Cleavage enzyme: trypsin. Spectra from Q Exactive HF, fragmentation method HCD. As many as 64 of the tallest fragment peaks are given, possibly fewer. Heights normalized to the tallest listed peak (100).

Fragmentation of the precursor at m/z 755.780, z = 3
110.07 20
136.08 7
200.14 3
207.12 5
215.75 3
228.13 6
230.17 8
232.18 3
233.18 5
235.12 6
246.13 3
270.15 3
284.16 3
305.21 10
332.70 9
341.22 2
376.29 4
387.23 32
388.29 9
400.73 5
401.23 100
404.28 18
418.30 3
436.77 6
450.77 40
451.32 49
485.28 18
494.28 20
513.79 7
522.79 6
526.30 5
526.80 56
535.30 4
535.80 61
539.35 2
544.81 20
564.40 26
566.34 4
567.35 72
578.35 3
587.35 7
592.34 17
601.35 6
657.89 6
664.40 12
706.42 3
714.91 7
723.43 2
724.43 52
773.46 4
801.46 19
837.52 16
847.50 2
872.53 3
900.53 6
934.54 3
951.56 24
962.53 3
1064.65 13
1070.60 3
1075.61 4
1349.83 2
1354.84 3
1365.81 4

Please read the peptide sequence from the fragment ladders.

The precursor m/z of 755.780 at charge 3+ translates to a neutral mass of 2264.318 Da.

y ions, from the C-terminus, starting at water plus a proton (19.018):
y1 451.32: +432.30 = K(+304.21)
y2 564.40: +113.08 = L/I
y3 724.43: +160.03 = C(+57.02)
y4 837.52: +113.09 = L/I
y5 951.56: +114.04 = N
y6 1064.65: +113.09 = L/I
y? 1365.81: +301.16 = a stretch of undetermined residues
Spacing between the final y ion and MH+: 899.52 = a stretch of undetermined residues

b series, reading in from the N-terminus, initial value a proton (1.007):
b1 404.28: +403.27 = V with the terminal +304.21
b2 567.35: +163.07 = Y
b3 664.40: +97.05 = P
b4 801.46: +137.06 = H
b5 900.53: +99.07 = V

What the steps support is (+304.21)-VYPHV[301.16 Da]LNLC(+57.02)LK(+304.21); they leave the rest open. L stands for leucine or isoleucine, which have the same mass.

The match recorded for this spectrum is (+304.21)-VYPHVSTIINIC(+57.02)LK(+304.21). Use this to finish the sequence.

301.16 = STI (calculated 301.164)
Calculated mass 2264.321 Da; observed 2264.318 Da.

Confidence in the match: almost certain
Labelled peaks: 451.32 y(1) | 564.40 y(2) | 724.43 y(3) | 837.52 y(4) | 951.56 y(5) | 1064.65 y(6) | 1365.81 y(9) | 404.28 b(1) | 567.35 b(2) | 664.40 b(3) | 801.46 b(4) | 401.23 b(4)²⁺ | 900.53 b(5) | 450.77 b(5)²⁺ | 494.28 b(6)²⁺ | 544.81 b(7)²⁺ | 601.35 b(8)²⁺ | 657.89 b(9)²⁺ | 714.91 b(10)²⁺ | 706.42 y(3)-H2O | 934.54 y(5)-NH3 | 485.28 b(6)-H2O²⁺ | 1070.60 b(7)-H2O | 535.80 b(7)-H2O²⁺ | 592.34 b(8)-H2O²⁺ | 376.29 a(1) | 539.35 a(2) | 773.46 a(4) | 872.53 a(5) | 200.14 internal-IN-CO | 207.12 internal-PH-CO | 228.13 internal-IN | 235.12 internal-PH | 341.22 internal-IIN | 110.07 imm(H) | 136.08 imm(Y) | 305.21 tag ion